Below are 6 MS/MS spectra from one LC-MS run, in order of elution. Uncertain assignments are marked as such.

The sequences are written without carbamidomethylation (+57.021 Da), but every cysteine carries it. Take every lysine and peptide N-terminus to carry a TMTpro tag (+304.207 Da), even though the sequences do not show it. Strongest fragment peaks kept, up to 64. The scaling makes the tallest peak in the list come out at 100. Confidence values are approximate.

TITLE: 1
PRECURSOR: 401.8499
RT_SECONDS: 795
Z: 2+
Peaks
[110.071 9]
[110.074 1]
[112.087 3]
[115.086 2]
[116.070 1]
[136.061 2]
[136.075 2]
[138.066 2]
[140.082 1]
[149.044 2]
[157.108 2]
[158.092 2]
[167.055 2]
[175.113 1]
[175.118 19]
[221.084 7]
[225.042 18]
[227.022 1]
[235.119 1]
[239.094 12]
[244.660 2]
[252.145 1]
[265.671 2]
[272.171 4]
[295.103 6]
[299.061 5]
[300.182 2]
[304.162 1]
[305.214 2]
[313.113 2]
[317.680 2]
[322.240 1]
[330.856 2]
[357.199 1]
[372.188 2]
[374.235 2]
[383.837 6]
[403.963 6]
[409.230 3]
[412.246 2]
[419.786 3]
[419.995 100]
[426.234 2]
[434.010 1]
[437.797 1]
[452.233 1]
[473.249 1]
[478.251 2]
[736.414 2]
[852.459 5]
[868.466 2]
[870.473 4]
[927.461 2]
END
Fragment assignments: none
Possible peptides: no confident match

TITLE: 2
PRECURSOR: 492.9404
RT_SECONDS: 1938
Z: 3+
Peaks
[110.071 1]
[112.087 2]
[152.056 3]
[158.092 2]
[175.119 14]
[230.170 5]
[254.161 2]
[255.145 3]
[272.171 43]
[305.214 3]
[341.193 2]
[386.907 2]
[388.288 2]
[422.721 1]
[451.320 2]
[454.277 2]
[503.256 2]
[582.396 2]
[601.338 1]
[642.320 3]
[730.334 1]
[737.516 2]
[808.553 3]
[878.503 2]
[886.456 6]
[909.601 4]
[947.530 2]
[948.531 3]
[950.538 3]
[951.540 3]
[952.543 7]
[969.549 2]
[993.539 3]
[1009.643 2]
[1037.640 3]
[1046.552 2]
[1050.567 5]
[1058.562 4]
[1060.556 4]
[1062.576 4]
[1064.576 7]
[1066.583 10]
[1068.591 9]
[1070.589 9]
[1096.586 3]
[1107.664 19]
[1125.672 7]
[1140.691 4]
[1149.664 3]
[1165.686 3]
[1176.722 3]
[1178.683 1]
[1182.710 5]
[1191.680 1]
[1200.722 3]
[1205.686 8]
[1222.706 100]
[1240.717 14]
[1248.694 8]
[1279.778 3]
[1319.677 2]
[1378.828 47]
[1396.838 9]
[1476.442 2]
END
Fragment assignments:
m/z 175.119: y1 +R
m/z 272.171: y2 +P
m/z 737.516: b1 +K
m/z 808.553: b2 +A
m/z 909.601: b3 +T
m/z 158.092: y1-NH3
m/z 254.161: y2-H2O
m/z 255.145: y2-NH3
m/z 341.193: y3-H3PO4
m/z 642.320: y6-H3PO4
m/z 1107.664: b5-H3PO4
m/z 112.087: imm R-NH3
m/z 305.214: whole tag
Possible peptides: {"KATES[+79.9663]PR": 0.95}
Mods: phosphorylation on S5; Calculated monoisotopic mass: 1475.7994 Da; Intensity explained: 23%; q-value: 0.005

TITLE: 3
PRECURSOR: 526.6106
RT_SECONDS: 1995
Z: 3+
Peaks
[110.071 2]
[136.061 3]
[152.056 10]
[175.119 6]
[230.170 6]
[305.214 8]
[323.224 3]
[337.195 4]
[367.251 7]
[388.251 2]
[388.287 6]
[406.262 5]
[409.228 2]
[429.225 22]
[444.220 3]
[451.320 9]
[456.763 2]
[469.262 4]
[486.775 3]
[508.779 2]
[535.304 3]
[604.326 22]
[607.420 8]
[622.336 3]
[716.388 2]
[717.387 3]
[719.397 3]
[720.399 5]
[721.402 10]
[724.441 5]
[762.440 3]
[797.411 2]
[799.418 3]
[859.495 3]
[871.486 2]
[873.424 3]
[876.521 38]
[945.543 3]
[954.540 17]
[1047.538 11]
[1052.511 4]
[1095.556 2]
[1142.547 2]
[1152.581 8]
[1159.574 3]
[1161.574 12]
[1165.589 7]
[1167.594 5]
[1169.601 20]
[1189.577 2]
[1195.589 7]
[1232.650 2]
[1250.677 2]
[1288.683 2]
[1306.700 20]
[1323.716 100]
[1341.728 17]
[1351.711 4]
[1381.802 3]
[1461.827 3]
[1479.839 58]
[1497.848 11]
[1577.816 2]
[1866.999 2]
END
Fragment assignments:
m/z 451.320: y1 +K
m/z 607.420: y2 +R
m/z 876.521: y5 +PGD
m/z 406.262: b1 +T
m/z 535.304: b2 +E
m/z 762.440: y4-NH3
m/z 859.495: y5-NH3
m/z 945.543: y6-H3PO4
m/z 604.326: b3-H3PO4
m/z 873.424: b6-H3PO4
m/z 1577.816: precursor
m/z 305.214: whole tag
Possible peptides: {"TES[+79.9663]PGDRK": 0.90}
Mods: phosphorylation on S3; Calculated monoisotopic mass: 1576.8107 Da; Intensity explained: 19%; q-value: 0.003

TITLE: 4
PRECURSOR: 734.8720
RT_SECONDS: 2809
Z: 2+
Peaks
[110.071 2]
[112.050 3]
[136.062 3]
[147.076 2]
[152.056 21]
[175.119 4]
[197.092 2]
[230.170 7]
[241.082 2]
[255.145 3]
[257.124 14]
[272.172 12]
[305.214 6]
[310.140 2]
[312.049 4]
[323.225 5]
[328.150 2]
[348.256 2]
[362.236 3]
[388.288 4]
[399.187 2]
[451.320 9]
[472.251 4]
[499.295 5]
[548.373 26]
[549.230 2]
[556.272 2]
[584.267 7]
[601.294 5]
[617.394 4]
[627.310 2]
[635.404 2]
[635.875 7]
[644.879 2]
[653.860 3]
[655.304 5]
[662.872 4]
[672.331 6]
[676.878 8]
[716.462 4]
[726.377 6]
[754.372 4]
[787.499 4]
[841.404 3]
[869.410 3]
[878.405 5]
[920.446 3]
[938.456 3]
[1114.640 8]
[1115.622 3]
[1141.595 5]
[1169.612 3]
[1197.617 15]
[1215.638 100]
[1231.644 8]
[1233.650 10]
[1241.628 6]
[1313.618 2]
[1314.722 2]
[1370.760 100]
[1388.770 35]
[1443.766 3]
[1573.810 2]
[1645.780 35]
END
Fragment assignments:
m/z 451.320: y1 +K
m/z 548.373: y2 +P
m/z 754.372: b5
m/z 617.394: y3-H3PO4
m/z 920.446: b7-H3PO4
m/z 726.377: a5
m/z 305.214: whole tag
Possible peptides: {"TGSM[+15.9949]GS[+79.9663]PK": 0.45, "anything else": 0.55}

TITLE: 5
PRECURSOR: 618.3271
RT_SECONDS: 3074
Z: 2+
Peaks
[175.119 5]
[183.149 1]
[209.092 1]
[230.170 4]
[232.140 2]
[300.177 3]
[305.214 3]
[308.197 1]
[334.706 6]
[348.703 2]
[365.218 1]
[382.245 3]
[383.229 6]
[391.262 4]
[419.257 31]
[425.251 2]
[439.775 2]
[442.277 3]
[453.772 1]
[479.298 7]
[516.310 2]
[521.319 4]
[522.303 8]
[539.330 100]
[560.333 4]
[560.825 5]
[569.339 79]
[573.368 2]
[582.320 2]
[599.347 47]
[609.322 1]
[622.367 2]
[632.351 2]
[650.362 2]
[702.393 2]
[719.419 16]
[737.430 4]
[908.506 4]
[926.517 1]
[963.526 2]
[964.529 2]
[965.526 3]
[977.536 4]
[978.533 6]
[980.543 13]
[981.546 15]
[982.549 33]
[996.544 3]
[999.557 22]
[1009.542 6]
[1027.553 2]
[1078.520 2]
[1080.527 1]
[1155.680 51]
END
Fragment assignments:
m/z 175.119: y1 +R
m/z 232.140: y2 +G
m/z 442.277: y4 +PI
m/z 539.330: y5 +P
m/z 419.257: b1 +N
m/z 516.310: b2 +P
m/z 425.251: y4-NH3
m/z 522.303: y5-NH3
m/z 622.367: y6-H3PO4
m/z 719.419: y7-H3PO4
m/z 599.347: b3-H3PO4
m/z 391.262: a1
m/z 569.339: precursor-H3PO4++
m/z 609.322: precursor-H2O++
m/z 308.197: int(PPI)
m/z 365.218: int(PPIG)
m/z 305.214: whole tag
Possible peptides: {"NPT[+79.9663]PPIGR": 0.90}
Mods: phosphorylation on T3; Calculated monoisotopic mass: 1234.6396 Da; Intensity explained: 57%

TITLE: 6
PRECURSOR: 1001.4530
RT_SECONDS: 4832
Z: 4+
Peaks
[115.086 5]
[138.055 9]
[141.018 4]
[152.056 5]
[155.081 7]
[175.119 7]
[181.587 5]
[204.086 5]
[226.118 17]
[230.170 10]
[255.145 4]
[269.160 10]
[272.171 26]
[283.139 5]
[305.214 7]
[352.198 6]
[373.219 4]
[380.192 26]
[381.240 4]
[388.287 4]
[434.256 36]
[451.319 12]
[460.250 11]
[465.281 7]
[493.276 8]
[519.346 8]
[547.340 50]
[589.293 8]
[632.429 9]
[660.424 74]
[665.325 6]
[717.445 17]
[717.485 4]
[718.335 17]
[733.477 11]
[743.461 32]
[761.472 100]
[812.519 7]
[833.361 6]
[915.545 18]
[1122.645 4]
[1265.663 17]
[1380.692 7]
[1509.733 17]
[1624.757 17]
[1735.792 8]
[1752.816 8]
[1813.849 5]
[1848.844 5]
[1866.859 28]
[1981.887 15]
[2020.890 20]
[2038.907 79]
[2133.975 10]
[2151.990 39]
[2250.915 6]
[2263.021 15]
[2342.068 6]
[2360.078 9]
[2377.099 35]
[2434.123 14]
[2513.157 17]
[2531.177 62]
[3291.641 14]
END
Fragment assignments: none
Possible peptides: no confident match

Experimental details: The sample analysed here came from Mus musculus. The sample: material: chondrocytes; extract: phosphopeptide enriched (Fe-NTA); fraction: 02. The sample was digested using trypsin. Instrument used: Orbitrap Fusion Lumos.